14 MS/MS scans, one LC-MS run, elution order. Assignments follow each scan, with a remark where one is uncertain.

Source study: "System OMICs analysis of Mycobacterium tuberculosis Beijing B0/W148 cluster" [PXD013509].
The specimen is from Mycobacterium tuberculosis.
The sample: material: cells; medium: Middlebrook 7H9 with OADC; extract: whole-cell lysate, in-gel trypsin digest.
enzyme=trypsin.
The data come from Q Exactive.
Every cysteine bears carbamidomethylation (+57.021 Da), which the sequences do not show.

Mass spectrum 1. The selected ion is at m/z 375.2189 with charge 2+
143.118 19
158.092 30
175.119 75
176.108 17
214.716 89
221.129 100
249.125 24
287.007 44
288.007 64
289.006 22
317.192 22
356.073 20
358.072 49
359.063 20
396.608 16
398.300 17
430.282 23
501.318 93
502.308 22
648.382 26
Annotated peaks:
| m/z | ion |
|---|---|
| 158.092 | y1-NH3 |
| 175.119 | y1 |
| 221.129 | a2 |
| 249.125 | b2 |
| 317.192 | y3 |
| 430.282 | y4 |
| 501.318 | y5 |
| 648.382 | y6 |
Putative peptide: TFAIAAR, probability 99%
Molecular formula: C34H56N10O9
Stretches of unproven order: none

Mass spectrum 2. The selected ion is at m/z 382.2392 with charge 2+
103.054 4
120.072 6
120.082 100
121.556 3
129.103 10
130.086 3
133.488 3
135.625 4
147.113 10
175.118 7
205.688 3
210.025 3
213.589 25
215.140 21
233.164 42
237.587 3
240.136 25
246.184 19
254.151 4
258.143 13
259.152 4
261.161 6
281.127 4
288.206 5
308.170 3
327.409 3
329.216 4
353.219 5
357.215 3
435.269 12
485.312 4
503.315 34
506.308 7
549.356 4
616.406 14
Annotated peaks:
| m/z | ion |
|---|---|
| 120.082 | F immonium |
| 129.103 | y1-H2O |
| 130.086 | y1-NH3 |
| 147.113 | y1 |
| 215.140 | y4-NH3++ |
| 233.164 | a2 |
| 246.184 | y2 |
| 261.161 | b2 |
| 357.215 | internal GTVV |
| 485.312 | y5-H2O |
| 503.315 | y5 |
| 616.406 | y6 |
Putative peptide: FLGTVVK, probability 95%
Molecular formula: C37H62N8O9
Protein's organism: Mycobacterium tuberculosis
Stretches of unproven order: G3-V5

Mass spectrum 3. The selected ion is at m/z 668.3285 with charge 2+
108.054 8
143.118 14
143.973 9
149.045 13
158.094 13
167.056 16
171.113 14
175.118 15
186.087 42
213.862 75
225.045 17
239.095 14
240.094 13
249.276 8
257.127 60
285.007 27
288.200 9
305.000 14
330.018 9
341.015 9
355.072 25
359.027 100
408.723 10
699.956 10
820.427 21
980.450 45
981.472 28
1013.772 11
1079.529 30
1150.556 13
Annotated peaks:
| m/z | ion |
|---|---|
| 158.094 | a2 |
| 175.118 | y1 |
| 186.087 | b2 |
| 240.094 | b3-NH3 |
| 257.127 | b3 |
| 288.200 | y2 |
| 820.427 | y7 |
| 980.450 | y8 |
| 1079.529 | y9 |
| 1150.556 | y10 |
Putative peptide: NAAVCCTTGILR, probability 99%
Molecular formula: C53H94N18O18S2
Protein's organism: Mycobacterium tuberculosis
Stretches of unproven order: N1-A2, C6-I10

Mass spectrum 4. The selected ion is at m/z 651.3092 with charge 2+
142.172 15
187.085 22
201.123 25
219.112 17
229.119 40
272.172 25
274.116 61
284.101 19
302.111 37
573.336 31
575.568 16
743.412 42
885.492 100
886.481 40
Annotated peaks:
| m/z | ion |
|---|---|
| 272.172 | y2 |
| 274.116 | a2 |
| 284.101 | b2-H2O |
| 302.111 | b2 |
| 573.336 | y5 |
| 885.492 | y8 |
Putative peptide: DWDPSQSTLPR, probability 90%
Molecular formula: C56H84N16O20
Protein's organism: Mycobacterium tuberculosis
Stretches of unproven order: D1-W2, P4-Q6, S7-L9, P10-R11

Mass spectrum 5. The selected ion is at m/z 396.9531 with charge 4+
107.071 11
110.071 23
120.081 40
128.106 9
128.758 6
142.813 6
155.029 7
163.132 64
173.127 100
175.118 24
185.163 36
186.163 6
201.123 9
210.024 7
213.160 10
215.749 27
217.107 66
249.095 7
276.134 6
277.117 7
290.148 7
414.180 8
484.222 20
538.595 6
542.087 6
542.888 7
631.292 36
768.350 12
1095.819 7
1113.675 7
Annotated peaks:
| m/z | ion |
|---|---|
| 110.071 | H immonium |
| 120.081 | F immonium |
| 175.118 | y1 |
| 185.163 | a2 |
| 213.160 | b2 |
| 276.134 | internal GAF |
| 290.148 | y2 |
| 484.222 | y4 |
| 631.292 | y5 |
| 768.350 | y6 |
Putative peptide: IVSIGAFEHFGHDR, probability 90%
Molecular formula: C72H105N21O20
Protein's organism: Mycobacterium tuberculosis
Stretches of unproven order: I1-V2, S3-E8, G11-H12

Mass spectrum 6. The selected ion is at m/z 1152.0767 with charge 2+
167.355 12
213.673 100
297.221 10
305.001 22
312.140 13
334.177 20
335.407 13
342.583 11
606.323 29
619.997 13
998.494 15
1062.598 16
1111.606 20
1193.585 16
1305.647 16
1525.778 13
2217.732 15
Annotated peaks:
| m/z | ion |
|---|---|
| 334.177 | b3 |
| 606.323 | y5 |
| 998.494 | b9 |
| 1111.606 | b10 |
| 1305.647 | y12 |
Putative peptide: GYIVTNNHVISEAANNPSQFK, probability 60%

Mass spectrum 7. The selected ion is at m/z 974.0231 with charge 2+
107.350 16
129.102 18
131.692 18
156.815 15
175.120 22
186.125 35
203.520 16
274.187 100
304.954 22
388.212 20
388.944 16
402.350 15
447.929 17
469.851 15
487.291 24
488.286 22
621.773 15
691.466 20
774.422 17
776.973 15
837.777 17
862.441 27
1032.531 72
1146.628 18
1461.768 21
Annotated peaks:
| m/z | ion |
|---|---|
| 175.120 | y1 |
| 186.125 | internal GK |
| 274.187 | y2 |
| 388.212 | b4 |
| 487.291 | b5 |
| 488.286 | y4 |
| 862.441 | y8 |
| 1032.531 | y10 |
Putative peptide: TTGKVDSLLGITSADVDVR, probability 90%
Molecular formula: C82H143N23O31
Protein's organism: Mycobacterium tuberculosis
Stretches of unproven order: T1-K4, D6-L9, G10-I11, T12-D15, V16-D17

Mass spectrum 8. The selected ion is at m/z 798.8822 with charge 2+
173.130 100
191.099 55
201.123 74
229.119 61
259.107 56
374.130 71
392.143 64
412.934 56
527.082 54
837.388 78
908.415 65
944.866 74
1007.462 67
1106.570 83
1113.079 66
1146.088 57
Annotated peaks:
| m/z | ion |
|---|---|
| 259.107 | b2-H2O |
| 374.130 | b3-H2O |
| 392.143 | b3 |
| 837.388 | y8 |
| 908.415 | y9 |
| 1106.570 | y11 |
Putative peptide: EFDVVVAGGQESMTK, probability 90%
Molecular formula: C68H109N17O25S
Protein's organism: Mycobacterium tuberculosis
Stretches of unproven order: E1-D3, G8-K15

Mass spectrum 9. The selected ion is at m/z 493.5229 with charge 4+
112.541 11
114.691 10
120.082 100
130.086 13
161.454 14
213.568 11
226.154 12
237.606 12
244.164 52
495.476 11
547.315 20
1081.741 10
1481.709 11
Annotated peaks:
| m/z | ion |
|---|---|
| 120.082 | F immonium |
| 130.086 | y1-NH3 |
| 226.154 | y2-H2O |
| 244.164 | y2 |
| 547.315 | y5 |
Putative peptide: TTEHRPEILLSFGFVPK, probability 60%

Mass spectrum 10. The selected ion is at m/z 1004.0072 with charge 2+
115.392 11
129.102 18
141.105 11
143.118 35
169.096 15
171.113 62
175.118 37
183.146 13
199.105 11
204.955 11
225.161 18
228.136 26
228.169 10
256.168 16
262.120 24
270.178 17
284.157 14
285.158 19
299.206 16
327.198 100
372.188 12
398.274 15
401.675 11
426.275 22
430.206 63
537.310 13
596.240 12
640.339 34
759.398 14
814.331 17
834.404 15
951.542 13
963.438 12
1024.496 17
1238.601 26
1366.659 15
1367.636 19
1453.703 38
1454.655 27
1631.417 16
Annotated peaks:
| m/z | ion |
|---|---|
| 143.118 | a2 |
| 171.113 | b2 |
| 228.136 | internal VQ |
| 256.168 | internal VVG |
| 262.120 | y2 |
| 270.178 | b3 |
| 285.158 | internal GVQ |
| 327.198 | b4 |
| 372.188 | internal GVQS |
| 398.274 | a5 |
| 426.275 | b5 |
| 430.206 | y4 |
| 537.310 | b6-NH3 |
| 640.339 | y6 |
| 1238.601 | y12 |
| 1366.659 | y14 |
| 1453.703 | y15 |
Putative peptide: AVVGVQSGAGFAEGHPLPAGW, probability 99%
Molecular formula: C92H135N25O26
Protein's organism: Mycobacterium tuberculosis
Stretches of unproven order: A1-V2, G8-A9, G10-H15, P16-L17, P18-A19, G20-W21

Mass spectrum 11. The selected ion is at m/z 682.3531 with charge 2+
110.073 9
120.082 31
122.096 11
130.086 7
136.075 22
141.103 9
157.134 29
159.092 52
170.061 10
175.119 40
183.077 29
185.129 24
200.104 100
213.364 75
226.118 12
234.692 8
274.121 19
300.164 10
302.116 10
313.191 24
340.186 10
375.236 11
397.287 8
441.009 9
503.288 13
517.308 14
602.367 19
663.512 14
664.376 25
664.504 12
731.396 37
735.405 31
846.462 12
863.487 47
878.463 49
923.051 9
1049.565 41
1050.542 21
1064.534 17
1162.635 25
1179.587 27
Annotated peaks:
| m/z | ion |
|---|---|
| 120.082 | F immonium |
| 157.134 | a2 |
| 159.092 | W immonium |
| 175.119 | y1 |
| 185.129 | b2 |
| 375.236 | y3 |
| 503.288 | y4 |
| 602.367 | y5 |
| 731.396 | y6 |
| 878.463 | y7 |
| 1064.534 | y8 |
| 1179.587 | y9 |
Putative peptide: ALDWFEVQSIR, probability 99%
Molecular formula: C63H94N16O18
Stretches of unproven order: A1-L2, S9-I10

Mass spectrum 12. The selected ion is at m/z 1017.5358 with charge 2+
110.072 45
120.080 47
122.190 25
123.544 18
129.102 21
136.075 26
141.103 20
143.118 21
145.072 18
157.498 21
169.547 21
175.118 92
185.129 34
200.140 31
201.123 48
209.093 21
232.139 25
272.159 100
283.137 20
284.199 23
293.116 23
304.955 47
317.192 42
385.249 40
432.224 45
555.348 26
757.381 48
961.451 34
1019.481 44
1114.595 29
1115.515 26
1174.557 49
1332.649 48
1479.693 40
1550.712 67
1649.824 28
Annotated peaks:
| m/z | ion |
|---|---|
| 120.080 | F immonium |
| 175.118 | y1 |
| 185.129 | internal LA |
| 201.123 | b2 |
| 272.159 | b3 |
| 317.192 | y3 |
| 555.348 | b6 |
| 757.381 | y7 |
| 1332.649 | y14 |
| 1649.824 | y17 |
Putative peptide: SLALVAFGTGVGGFPLDDAAR, probability 90%
Molecular formula: C92H144N24O28
Protein's organism: Mycobacterium tuberculosis
Stretches of unproven order: S1-L2, V5-A6, G8-F14, P15-D18

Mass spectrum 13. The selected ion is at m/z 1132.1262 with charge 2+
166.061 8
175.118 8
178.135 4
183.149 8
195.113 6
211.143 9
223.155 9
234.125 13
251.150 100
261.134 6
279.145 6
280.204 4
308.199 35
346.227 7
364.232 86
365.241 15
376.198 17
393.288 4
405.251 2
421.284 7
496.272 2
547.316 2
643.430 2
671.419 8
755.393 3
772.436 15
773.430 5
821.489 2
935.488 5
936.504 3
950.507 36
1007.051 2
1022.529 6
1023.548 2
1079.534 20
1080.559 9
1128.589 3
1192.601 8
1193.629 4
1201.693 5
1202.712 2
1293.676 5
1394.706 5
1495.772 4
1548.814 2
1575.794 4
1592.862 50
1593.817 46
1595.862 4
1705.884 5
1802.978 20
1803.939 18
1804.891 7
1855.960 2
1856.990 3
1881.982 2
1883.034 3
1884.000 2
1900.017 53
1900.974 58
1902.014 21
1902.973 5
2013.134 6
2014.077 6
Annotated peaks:
| m/z | ion |
|---|---|
| 175.118 | y1 |
| 183.149 | internal LP-CO |
| 195.113 | internal PP |
| 211.143 | internal LP |
| 223.155 | a2 |
| 251.150 | b2 |
| 346.227 | b3-H2O |
| 364.232 | b3 |
| 547.316 | y5 |
| 643.430 | a6 |
| 671.419 | b6 |
| 755.393 | y7-NH3 |
| 772.436 | y7 |
| 935.488 | y8 |
| 950.507 | y18++ |
| 1007.051 | y19++ |
| 1022.529 | y9 |
| 1079.534 | y10 |
| 1293.676 | y12 |
| 1394.706 | y13 |
| 1495.772 | y14 |
| 1575.794 | y15-NH3 |
| 1705.884 | y16 |
| 1802.978 | y17 |
| 1881.982 | y18-H2O |
| 1900.017 | y18 |
| 2013.134 | y19 |
Putative peptide: LHLPPLPTTTIGSYPQTSAIR, probability 99%
Molecular formula: C103H167N27O30
Protein's organism: Mycobacterium tuberculosis
Stretches of unproven order: L1-H2, T10-I11, P15-Q16, T17-I20

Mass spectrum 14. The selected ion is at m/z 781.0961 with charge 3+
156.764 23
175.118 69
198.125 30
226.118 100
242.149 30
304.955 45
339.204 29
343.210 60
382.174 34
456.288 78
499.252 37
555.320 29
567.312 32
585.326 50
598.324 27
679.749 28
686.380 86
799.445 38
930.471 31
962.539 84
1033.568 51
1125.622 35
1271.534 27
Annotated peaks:
| m/z | ion |
|---|---|
| 175.118 | y1 |
| 242.149 | internal LAG |
| 343.210 | y3 |
| 382.174 | b4-H2O |
| 456.288 | y4 |
| 499.252 | b5 |
| 585.326 | y5 |
| 598.324 | b6 |
| 686.380 | y6 |
| 962.539 | y8 |
| 1033.568 | y9 |
Putative peptide: EAAQVVVGELAGALAYLTELPAR, probability 90%
Molecular formula: C105H173N27O33
Stretches of unproven order: E1-V5, V7-L14, Y16-L17, P21-A22